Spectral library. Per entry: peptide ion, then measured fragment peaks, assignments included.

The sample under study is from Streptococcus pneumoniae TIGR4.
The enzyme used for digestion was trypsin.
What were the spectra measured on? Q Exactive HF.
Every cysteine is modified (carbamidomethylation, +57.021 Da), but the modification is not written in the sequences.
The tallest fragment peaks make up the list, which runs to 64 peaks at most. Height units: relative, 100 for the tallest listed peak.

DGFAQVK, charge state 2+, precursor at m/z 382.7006
70.066	6	?
72.082	3	Imm-V
78.952	3	?
84.073	16	?
85.040	7	?
86.097	3	?
88.040	15	a1
89.073	3	?
98.025	3	?
101.071	6	Imm-Q
120.081	100	Imm-F
127.050	14	?
129.102	12	y1-H2O
130.087	10	y1-NH3
145.061	16	a2
147.113	17	y1
173.057	8	b2
175.120	5	?
177.102	14	?
183.091	7	?
191.117	4	internal FA-CO
200.105	26	?
210.086	3	?
215.082	6	?
219.114	3	internal FA
228.173	3	?
231.161	2	?
243.074	3	?
246.181	29	y2
257.093	3	?
274.119	14	?
276.125	2	?
285.092	4	?
299.174	7	?
320.137	3	?
347.174	8	?
356.233	6	?
357.214	11	y3-NH3
358.221	3	?
374.242	3	y3
410.245	3	?
445.277	34	y4
446.270	5	?
455.874	2	?
Est. probability: 95%

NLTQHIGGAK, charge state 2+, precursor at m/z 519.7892
82.751	6	?
84.081	6	Imm-K-NH3
85.011	76	?
86.097	29	Imm-L/I
91.058	9	?
92.017	20	?
101.006	20	?
102.014	6	?
115.021	34	?
129.102	14	y1-H2O
130.086	9	y1-NH3
131.082	12	?
136.076	39	?
143.016	9	?
144.049	7	?
147.114	14	y1
149.046	25	?
159.078	7	?
160.042	11	?
167.056	33	?
173.094	9	?
180.951	24	?
183.115	10	?
196.945	10	?
200.140	46	a2
204.034	17	?
221.089	9	?
228.137	8	b2
248.162	14	?
266.815	18	?
281.048	33	?
288.908	7	?
291.133	11	?
298.788	16	?
299.062	100	?
314.783	14	?
319.162	17	?
332.194	14	y4
344.976	21	?
359.028	17	?
367.171	9	?
368.832	18	?
373.208	8	?
384.823	21	?
415.032	7	?
417.096	8	?
421.060	10	?
445.275	9	y5
582.338	11	y6
811.438	8	y8
Est. probability: 99%

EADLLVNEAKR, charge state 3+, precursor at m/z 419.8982
88.041	10	Imm-D
92.514	8	?
102.056	27	a1
108.044	10	?
109.227	8	?
120.082	9	?
129.102	28	?
130.086	11	?
134.994	24	?
141.939	8	?
147.114	20	?
149.023	19	?
155.081	36	?
171.077	17	?
173.093	20	a2
175.118	35	y1
177.003	23	?
183.087	31	?
185.165	57	?
189.089	12	?
199.072	14	?
201.123	47	?
210.025	52	?
229.118	35	?
246.181	9	?
250.893	8	?
298.101	12	b3-H2O
306.840	13	?
320.858	10	?
324.866	48	?
326.807	13	?
358.706	22	y6²⁺
374.252	30	y3
376.190	12	?
383.193	12	?
400.859	11	?
415.253	19	y7²⁺
503.291	24	y4
600.313	14	y5-NH3
617.338	100	y5
621.363	17	?
716.403	46	y6
829.516	12	?
Est. probability: 99%

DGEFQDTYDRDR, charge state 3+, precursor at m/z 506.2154
110.072	23	?
120.081	100	Imm-F
127.050	37	?
129.102	26	?
145.061	34	a2
147.111	24	?
173.055	45	b2
175.118	63	y1
178.053	73	?
223.627	25	y3²⁺
231.107	32	?
249.123	20	?
295.143	55	?
296.152	52	?
413.191	43	y6²⁺
446.226	16	?
448.097	16	?
470.716	25	y7²⁺
526.214	16	?
534.745	27	y8²⁺
608.283	31	y9²⁺
1003.861	21	?
Est. probability: 99%

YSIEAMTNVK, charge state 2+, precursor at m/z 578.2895
84.081	30	Imm-K-NH3
86.097	90	Imm-L/I
104.053	16	Imm-M
114.170	10	?
120.081	32	?
129.102	38	y1-H2O
136.076	100	Imm-Y
147.113	17	y1
147.869	11	?
173.130	12	?
178.087	13	?
201.126	14	?
217.089	12	?
220.609	21	?
221.130	13	?
223.107	21	a2
228.134	20	?
240.134	13	?
248.161	18	?
251.102	13	b2
355.069	17	?
461.273	11	y4
663.349	24	y6
678.348	13	?
792.395	28	y7
793.385	11	?
Est. probability: 99%